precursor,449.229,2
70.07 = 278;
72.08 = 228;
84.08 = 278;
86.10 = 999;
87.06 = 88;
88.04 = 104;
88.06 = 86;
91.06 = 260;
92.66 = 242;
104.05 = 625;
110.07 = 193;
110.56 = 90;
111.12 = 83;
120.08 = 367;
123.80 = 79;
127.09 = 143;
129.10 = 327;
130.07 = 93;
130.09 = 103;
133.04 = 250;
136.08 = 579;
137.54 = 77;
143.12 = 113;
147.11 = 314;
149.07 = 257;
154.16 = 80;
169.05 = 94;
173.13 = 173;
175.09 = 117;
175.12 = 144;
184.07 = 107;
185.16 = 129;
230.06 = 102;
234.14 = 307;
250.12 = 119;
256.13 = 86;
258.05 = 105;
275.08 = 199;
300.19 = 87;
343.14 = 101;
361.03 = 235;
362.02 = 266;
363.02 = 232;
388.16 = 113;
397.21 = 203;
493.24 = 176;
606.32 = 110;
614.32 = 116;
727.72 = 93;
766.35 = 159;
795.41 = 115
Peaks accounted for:
147.11 → y1
234.14 → y2
397.21 → y3
275.08 → b2
388.16 → b3
129.10 → y1-H2O
130.09 → y1-NH3
258.05 → b2-NH3
133.04 → a1
84.08 → imm. K-NH3
86.10 → imm. L/I
87.06 → imm. N
136.08 → imm. Y
Best candidate: C(+57.02)NLLYSK, probability 95%
Mods: carbamidomethylation on C1
Formula: C39H64N10O12S
Calculated mass: 896.4426 Da
Cleavages seen: 5 of 6
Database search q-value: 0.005
Species: Homo sapiens
Precursor neutral mass: 896.443 Da
Order not shown by the fragments: C1-N2

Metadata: This sample is of Homo sapiens origin. Experimental condition: material: saliva. Proteolysis: trypsin. The fragmentation method was HCD, and the measurements were made on Q Exactive.